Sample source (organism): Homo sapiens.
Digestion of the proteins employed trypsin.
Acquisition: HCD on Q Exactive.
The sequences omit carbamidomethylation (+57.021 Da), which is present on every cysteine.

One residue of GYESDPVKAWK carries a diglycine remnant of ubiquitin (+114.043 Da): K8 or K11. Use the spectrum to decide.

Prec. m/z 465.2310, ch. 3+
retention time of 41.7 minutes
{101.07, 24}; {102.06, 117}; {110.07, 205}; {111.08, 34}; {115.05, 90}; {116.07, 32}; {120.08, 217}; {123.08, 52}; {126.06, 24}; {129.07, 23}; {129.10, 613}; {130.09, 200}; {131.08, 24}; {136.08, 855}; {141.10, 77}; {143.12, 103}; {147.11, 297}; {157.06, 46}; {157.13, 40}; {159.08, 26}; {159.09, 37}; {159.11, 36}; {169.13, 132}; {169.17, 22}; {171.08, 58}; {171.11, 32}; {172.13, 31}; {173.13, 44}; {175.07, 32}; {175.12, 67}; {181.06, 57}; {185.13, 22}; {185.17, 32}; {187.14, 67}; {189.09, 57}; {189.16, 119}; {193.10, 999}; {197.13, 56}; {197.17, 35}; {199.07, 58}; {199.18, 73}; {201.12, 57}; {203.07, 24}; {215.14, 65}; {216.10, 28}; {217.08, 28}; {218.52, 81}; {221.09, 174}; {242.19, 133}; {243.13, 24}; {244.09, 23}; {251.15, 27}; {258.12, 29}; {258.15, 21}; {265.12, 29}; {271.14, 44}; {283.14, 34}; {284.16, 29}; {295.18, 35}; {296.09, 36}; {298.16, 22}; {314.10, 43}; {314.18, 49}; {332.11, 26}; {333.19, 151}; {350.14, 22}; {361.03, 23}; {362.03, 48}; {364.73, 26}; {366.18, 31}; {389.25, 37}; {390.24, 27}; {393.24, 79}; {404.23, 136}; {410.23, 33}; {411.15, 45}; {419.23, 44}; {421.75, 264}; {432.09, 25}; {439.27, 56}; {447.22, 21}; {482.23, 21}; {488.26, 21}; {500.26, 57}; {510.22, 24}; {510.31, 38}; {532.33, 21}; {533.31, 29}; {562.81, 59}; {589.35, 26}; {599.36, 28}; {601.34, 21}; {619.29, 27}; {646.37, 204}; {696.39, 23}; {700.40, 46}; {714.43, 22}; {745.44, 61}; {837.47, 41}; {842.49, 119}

The modification must be on K8, not on K11, to fit y1 at 147.11, y2 at 333.19 and y3 at 404.23. Site: K8. Peptide: GYESDPVK(gg)AWK.

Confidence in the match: 0.99
Explained peaks: 147.11 -> y1, 333.19 -> y2, 404.23 -> y3, 646.37 -> y4, 745.44 -> y5, 842.49 -> y6, 421.75 -> y6++, 221.09 -> b2, 350.14 -> b3, 129.10 -> y1-H2O, 130.09 -> y1-NH3, 193.10 -> a2, 169.13 -> int PV-CO, 175.07 -> int SD-CO, 189.09 -> int ES-CO, 197.13 -> int PV, 199.07 -> int ES-H2O, 203.07 -> int SD, 217.08 -> int ES, 258.12 -> int AW, 314.10 -> int ESD-H2O, 314.18 -> int K(gg)A, 332.11 -> int ESD, 439.27 -> int PVK(gg), 500.26 -> int K(gg)AW, 510.31 -> int PVK(gg)A, 696.39 -> int PVK(gg)AW, 102.06 -> E immonium, 136.08 -> Y immonium, 159.09 -> W immonium